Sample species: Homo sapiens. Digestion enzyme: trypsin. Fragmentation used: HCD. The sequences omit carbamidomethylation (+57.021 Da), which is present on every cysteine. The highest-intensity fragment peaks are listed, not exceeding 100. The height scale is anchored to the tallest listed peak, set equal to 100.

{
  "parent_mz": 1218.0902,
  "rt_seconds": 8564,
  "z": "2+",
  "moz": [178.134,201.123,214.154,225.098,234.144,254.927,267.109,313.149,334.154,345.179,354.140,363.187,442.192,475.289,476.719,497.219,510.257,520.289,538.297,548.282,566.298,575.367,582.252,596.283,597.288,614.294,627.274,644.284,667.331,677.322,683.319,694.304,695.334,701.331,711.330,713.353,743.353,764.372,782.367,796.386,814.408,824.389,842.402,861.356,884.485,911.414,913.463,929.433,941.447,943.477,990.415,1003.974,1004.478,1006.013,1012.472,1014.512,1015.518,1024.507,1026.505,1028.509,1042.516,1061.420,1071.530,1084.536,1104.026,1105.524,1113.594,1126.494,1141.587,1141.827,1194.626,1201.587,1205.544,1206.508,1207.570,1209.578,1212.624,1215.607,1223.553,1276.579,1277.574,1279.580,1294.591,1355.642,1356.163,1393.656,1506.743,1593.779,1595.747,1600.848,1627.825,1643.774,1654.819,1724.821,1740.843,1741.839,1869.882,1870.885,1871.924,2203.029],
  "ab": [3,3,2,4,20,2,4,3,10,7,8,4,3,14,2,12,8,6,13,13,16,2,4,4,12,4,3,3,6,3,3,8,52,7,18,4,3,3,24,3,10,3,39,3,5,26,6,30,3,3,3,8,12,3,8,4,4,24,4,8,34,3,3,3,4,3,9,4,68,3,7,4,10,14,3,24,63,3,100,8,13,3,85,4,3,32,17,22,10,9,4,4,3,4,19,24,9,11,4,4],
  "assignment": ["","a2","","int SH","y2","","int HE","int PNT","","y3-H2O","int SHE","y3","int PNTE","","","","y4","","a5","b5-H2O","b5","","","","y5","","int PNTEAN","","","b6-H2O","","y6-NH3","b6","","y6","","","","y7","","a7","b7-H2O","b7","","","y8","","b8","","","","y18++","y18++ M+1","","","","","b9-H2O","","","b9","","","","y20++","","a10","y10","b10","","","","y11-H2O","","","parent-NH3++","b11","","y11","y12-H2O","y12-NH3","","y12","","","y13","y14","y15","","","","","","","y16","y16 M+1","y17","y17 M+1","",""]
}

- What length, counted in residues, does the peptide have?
  Number of residues: 22.

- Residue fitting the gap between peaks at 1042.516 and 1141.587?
  The separation is 99.071, consistent with valine (V) at residue mass 99.068.

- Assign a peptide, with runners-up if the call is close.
  LDLSHEFSLVAPNTEANSFESK, almost certain

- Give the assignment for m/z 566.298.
  m/z 566.298, ion b5, the first 5 residues (LDLSH), charge 1+.

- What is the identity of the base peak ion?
  mz=1223.553; ion=y11; description=the last 11 residues (PNTEANSFESK), charge 1+

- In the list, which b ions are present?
  b5, b6, b7, b8, b9, b10 and b11.